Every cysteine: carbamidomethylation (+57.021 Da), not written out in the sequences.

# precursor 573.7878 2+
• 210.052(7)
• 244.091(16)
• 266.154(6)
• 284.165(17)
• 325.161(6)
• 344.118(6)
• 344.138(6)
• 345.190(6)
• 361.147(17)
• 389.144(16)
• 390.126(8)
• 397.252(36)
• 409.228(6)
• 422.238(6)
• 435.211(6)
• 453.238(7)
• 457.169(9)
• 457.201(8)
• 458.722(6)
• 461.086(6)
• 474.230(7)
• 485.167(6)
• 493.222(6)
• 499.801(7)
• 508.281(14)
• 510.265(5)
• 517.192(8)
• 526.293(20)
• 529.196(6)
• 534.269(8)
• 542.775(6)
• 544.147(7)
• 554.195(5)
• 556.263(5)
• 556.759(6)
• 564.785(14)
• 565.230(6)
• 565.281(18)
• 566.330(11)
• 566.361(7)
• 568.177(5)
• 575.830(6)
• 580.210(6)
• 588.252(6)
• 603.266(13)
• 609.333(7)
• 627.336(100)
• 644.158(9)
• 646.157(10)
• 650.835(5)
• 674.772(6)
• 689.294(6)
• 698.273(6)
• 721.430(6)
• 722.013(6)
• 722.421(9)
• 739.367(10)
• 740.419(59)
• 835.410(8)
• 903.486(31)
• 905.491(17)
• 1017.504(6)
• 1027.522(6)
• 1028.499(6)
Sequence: ENYLTELHK 0.99
Elemental formula: C51H79N13O17
Error: -9.3 ppm
Intensity explained: 53%
Bonds covered: 6 of 8
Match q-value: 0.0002
Measured neutral mass: 1145.561 Da
Specificity: one end was not made by the enzyme
Residues whose order the peaks leave open: E1-N2, H8-K9
Ion assignments: b2 (244.091) | y2 (284.165) | b3-H2O (389.144) | b3-NH3 (390.126) | y3 (397.252) | y4-H2O (508.281) | y4 (526.293) | p-H2O^2 (564.785) | p-NH3^2 (565.281) | b5-H2O (603.266) | y5-H2O (609.333) | y5 (627.336) | y6-H2O (722.421) | y6 (740.419) | y7 (903.486)

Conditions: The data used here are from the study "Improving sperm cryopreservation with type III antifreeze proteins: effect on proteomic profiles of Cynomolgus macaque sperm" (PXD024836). The sample: organism: Macaca fascicularis; material: sperm. The enzyme used for digestion was trypsin. Analysis was carried out on timsTOF Pro.